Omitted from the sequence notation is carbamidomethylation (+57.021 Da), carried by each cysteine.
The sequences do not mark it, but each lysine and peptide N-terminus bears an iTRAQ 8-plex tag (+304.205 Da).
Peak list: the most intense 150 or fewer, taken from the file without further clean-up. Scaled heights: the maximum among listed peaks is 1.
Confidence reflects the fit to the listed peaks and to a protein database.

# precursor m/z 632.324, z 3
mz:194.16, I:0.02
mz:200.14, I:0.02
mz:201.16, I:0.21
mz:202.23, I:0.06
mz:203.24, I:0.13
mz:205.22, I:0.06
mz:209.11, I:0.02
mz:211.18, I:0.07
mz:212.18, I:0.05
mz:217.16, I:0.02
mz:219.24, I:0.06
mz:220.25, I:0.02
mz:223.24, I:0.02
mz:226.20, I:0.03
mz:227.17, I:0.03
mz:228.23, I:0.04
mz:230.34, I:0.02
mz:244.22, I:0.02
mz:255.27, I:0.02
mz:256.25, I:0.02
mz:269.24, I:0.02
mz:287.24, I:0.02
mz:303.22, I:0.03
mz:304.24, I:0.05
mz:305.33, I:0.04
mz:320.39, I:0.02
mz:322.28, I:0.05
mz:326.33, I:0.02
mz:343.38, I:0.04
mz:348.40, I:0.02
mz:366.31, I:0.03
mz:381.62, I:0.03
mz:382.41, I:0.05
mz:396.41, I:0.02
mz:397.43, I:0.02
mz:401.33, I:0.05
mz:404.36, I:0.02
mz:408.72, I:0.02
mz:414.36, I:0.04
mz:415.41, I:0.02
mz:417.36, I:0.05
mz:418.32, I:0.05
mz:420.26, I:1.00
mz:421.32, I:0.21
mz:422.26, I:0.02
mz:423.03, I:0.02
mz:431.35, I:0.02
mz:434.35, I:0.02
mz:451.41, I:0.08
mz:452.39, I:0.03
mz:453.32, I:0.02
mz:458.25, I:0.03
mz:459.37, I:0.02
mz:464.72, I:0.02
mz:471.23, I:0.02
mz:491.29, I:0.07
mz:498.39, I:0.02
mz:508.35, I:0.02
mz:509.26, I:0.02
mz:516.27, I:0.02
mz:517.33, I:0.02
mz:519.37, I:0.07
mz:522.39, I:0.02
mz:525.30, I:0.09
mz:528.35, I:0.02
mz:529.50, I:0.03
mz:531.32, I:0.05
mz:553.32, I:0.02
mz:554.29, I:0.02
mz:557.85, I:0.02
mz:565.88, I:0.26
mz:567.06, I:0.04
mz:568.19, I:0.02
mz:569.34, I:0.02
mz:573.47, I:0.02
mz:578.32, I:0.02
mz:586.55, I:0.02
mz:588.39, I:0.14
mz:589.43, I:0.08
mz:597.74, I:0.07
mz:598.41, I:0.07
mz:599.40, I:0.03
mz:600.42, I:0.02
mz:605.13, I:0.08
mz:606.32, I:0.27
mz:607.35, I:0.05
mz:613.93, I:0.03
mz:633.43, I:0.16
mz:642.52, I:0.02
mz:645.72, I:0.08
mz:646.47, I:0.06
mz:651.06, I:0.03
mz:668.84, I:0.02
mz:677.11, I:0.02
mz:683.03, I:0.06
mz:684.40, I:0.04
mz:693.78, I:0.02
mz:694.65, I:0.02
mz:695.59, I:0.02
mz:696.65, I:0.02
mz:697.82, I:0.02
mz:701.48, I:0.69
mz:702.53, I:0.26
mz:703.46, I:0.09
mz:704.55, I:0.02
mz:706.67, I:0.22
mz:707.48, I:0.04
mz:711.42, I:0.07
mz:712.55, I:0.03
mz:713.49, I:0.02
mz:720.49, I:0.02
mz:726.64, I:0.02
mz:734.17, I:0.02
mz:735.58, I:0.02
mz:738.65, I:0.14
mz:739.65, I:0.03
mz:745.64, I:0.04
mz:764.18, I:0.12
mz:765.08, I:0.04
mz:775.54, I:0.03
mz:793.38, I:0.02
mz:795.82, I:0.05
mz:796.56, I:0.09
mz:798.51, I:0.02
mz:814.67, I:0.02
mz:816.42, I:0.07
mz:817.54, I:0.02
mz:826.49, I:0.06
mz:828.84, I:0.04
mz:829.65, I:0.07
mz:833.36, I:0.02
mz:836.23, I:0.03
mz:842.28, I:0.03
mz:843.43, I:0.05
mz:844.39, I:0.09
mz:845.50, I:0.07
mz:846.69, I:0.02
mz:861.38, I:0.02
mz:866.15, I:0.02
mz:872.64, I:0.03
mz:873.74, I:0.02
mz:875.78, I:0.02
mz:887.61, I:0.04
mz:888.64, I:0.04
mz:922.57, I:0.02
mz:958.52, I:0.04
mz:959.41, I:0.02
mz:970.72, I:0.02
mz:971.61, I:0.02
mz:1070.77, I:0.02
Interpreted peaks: 304.24 [y2 +ER] | 531.32 [y4 +LN] | 588.39 [y5 +G] | 701.48 [y6 +L] | 816.42 [y7 +D] | 738.65 [y13^2+] | 420.26 [b1 +D] | 491.29 [b2 +A] | 606.32 [b3 +D] | 796.56 [b12^2+] | 844.39 [b5-NH3] | 578.32 [a3] | 421.32 [b1 M+1] | 607.35 [b3 M+1] | 702.53 [y6 M+1] | 817.54 [y7 M+1]
Proposed peptides:
- DADRVM(ox)ADLGLNER, probability 0.99
Mods: oxidation on M6 | Formula: C70[13C]7H131N24[15N]O28S | Explained intensity: 38% | Backbone bonds with an ion: 8 of 13 | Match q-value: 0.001 | Neutral mass: 1893.950 Da | Order not fixed by the main ion series: R4-A7, L11-N12, E13-R14

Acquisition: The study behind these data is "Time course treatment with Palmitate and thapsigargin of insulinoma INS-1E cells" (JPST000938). This sample is of Rattus rattus origin. Recorded for this sample: material: INS-1E insulinoma cells; strain: INS-1E. The protease here was trypsin. Fragmentation: CID; instrument: LTQ Orbitrap Velos. The fragment scans are low resolution (about ±0.5 m/z).